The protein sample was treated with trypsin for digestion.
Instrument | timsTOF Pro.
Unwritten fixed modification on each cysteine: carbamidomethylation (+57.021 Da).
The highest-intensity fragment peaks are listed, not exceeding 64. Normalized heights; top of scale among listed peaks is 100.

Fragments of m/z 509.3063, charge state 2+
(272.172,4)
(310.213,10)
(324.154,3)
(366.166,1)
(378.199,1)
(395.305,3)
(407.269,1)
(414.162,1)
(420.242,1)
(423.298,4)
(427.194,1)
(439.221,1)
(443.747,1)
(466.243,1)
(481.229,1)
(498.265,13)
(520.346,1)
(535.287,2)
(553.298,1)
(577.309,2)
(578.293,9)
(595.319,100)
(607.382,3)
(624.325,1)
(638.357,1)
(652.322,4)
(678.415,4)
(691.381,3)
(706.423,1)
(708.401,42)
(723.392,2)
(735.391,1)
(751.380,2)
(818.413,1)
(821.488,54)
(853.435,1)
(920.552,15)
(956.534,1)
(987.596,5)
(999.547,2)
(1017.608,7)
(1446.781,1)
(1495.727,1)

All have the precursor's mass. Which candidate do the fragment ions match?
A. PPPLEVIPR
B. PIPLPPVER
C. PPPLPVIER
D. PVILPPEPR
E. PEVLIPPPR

PVILPPEPR, labeled D. Matched ions (b and y): 2 for A, 1 for B, 1 for C, 9 for D and 2 for E.

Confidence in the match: 99%
Ions assigned: 272.172 = y2 | 498.265 = y4 | 595.319 = y5 | 708.401 = y6 | 821.488 = y7 | 920.552 = y8 | 310.213 = b3 | 423.298 = b4 | 520.346 = b5 | 577.309 = y5-18 | 578.293 = y5-17 | 691.381 = y6-17 | 1017.608 = precursor | 324.154 = int. PPE